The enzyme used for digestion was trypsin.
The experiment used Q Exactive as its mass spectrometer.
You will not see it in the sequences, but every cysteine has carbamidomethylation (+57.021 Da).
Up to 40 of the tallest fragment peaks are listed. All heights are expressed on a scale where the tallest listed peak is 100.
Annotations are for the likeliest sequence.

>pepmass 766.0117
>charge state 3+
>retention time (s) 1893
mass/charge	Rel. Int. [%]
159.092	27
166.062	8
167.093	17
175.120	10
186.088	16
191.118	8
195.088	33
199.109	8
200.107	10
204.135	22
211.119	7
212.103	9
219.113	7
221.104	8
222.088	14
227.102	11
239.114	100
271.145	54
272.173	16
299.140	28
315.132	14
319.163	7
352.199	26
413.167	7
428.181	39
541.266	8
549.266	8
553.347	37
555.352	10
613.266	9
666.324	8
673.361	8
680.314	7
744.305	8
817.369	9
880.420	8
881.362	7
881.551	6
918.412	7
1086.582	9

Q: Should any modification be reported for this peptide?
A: Yes. Reportable: oxidation on M16.

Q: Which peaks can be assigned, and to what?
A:
y2 +GK 204.135
y3 +D 319.163
y5 +FM[+15.9949] 613.266
y6 +M 744.305
y7 +H 881.362
b2 +TH 239.114
b3 +I 352.199
b6 +GQE 666.324
b8 +VD 880.420
y5-CH4SO 549.266
y6-CH4SO 680.314
y7-CH4SO 817.369
y8-CH4SO 918.412
b2-H2O 221.104
a2 211.119
int(GQE) 315.132
imm W 159.092

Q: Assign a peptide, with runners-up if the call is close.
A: THIGQEVDFTWTHMFM[+15.9949]DGK (95%); else THIGQEVDFTWTHM[+15.9949]FMDGK (5%)
The peaks do not settle the modification site.

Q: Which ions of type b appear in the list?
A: b2, b3, b6 and b8.